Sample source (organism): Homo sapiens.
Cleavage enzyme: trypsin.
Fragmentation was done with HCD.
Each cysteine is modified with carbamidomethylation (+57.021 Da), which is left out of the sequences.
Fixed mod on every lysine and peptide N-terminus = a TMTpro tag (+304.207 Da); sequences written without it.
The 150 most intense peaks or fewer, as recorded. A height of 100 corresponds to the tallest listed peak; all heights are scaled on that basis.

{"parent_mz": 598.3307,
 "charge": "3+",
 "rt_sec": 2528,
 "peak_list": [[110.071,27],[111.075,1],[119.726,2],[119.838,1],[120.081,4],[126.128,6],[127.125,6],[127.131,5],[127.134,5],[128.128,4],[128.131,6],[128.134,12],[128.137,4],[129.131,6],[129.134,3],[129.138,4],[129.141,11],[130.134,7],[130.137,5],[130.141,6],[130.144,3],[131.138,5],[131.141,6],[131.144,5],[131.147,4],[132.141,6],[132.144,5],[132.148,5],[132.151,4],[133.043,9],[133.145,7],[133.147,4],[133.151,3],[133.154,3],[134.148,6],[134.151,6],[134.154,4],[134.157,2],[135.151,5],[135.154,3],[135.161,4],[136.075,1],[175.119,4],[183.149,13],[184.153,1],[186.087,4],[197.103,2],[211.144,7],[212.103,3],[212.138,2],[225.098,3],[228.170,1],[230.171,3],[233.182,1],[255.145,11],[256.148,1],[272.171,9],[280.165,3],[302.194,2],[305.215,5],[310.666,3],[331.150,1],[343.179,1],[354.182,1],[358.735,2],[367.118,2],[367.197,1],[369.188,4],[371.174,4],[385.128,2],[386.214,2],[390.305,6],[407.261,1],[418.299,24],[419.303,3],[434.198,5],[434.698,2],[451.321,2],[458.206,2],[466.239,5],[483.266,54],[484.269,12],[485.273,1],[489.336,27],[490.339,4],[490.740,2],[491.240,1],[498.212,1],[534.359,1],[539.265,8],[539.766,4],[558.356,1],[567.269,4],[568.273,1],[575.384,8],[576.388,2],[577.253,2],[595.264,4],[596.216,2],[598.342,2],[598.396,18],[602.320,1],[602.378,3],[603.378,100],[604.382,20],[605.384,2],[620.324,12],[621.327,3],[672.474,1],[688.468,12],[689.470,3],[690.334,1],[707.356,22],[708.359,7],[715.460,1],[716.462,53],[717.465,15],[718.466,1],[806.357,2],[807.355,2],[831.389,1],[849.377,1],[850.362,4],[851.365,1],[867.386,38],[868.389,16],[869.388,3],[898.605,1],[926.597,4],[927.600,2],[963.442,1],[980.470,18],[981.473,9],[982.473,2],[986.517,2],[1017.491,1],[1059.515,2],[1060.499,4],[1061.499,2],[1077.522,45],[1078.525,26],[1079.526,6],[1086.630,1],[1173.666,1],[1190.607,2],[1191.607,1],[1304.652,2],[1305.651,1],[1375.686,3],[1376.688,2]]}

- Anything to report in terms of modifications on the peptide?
  Modifications to report: none.

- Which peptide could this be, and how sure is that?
  IANLPLCSHPNPR
How sure: 0.99

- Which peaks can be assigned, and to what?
  603.378: b3; 483.266: y4; 716.462: b4; 1077.522: y9; 867.386: y7; 110.071: imm. H; 489.336: b2; 1078.525: y9 iso1; 418.299: b1; 707.356: y6; 604.382: b3 iso1; 980.470: y8; 868.389: y7 iso1; 717.465: b4 iso1; 183.149: internal LP-CO; 688.468: a4; 484.269: y4 iso1; 620.324: y5; 128.134: reporter ion; 129.141: reporter ion; 255.145: y2-NH3; 981.473: y8 iso1; 272.171: y2; 133.043: imm. C(cam); 539.265: y9^2; 575.384: a3; 133.145: reporter ion; 708.359: y6 iso1; 130.134: reporter ion; 211.144: internal LP; 134.151: reporter ion; 132.141: reporter ion; 390.305: a1; 127.125: reporter ion; 130.141: reporter ion; 134.148: reporter ion; 126.128: reporter ion; 1079.526: y9 iso2; 131.141: reporter ion; 129.131: reporter ion; 128.131: reporter ion; 127.131: reporter ion; 132.148: reporter ion; 132.144: reporter ion; 434.198: y7^2; 131.138: reporter ion; 135.151: reporter ion; 130.137: reporter ion; 131.144: reporter ion; 305.215: whole tag; 466.239: y4-NH3; 127.134: reporter ion; 1060.499: y9-NH3; 175.119: y1; 128.137: reporter ion; 371.174: internal PLC; 539.766: y9^2 iso1; 135.161: reporter ion; 926.597: b6; 369.188: y3-NH3; 186.087: internal AN; 490.339: b2 iso1; 131.147: reporter ion; 595.264: internal PLCSH; 128.128: reporter ion; 133.147: reporter ion; 134.154: reporter ion; 850.362: y7-NH3; 132.151: reporter ion; 129.138: reporter ion; 133.154: reporter ion; 212.103: internal PN; 310.666: y5^2; 129.134: reporter ion; 621.327: y5 iso1; 419.303: b1 iso1; 135.154: reporter ion; 1375.686: y12; 689.470: a4 iso1; 130.144: reporter ion; 133.151: reporter ion; 869.388: y7 iso2; 225.098: internal SH; 490.740: y8^2; 386.214: y3; 385.128: internal CSH; 1061.499: y9-NH3 iso1; 367.118: internal CSH-H2O; 197.103: internal SH-CO; 982.473: y8 iso2; 1376.688: y12 iso1; 458.206: internal PLCS; 134.157: reporter ion; 576.388: a3 iso1; 1304.652: y11; 605.384: b3 iso2; 927.600: b6 iso1; 1190.607: y10; 1059.515: y9-H2O; 434.698: y7^2 iso1; 851.365: y7-NH3 iso1; 718.466: b4 iso2; 898.605: a6; 963.442: y8-NH3; 256.148: y2-NH3 iso1; 1086.630: b7; 491.240: y8^2 iso1; 354.182: y6^2; 1305.651: y11 iso1; 184.153: internal LP-CO iso1; 485.273: y4 iso2; 690.334: y6-NH3; 111.075: imm. H iso1; 849.377: y7-H2O; 1191.607: y10 iso1; 498.212: internal LCSH; 1173.666: b8

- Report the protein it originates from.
  Spermidine synthase (SRM, P19623), residues 83 to 95.

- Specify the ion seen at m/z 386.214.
  The m/z 386.214 peak is y3, meaning the last 3 residues (NPR), charge 1+.